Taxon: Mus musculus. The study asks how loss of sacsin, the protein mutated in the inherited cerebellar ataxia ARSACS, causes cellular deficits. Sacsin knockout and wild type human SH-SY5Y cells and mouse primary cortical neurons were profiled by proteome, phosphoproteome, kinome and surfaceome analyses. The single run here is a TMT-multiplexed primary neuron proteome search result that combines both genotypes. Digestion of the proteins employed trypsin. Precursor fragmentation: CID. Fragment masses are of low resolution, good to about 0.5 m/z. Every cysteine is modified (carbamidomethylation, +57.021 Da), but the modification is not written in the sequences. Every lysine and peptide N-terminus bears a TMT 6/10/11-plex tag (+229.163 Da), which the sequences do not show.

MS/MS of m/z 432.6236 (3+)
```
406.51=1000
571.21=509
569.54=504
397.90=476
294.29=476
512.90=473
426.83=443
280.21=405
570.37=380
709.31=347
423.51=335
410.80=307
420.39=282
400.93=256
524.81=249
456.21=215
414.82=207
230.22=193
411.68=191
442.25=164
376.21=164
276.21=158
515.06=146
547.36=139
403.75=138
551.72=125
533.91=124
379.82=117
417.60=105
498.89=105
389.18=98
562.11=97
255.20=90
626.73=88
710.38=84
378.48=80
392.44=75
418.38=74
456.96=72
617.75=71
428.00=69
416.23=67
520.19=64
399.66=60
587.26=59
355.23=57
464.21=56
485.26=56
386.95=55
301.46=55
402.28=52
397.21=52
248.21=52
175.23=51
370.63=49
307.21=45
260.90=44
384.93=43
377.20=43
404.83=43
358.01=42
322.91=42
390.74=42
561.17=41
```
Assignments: y1+ at 175.23, y2-NH3+ at 255.20, b1++ at 294.29, y6++ at 355.23, precursor-H2O+++ at 426.83, b4++ at 456.21, b5++ at 512.90, y6+ at 709.31, y6+ isotope at 710.38
Top candidate: KPVQLPR, fair
Neutral mass: 1294.849 Da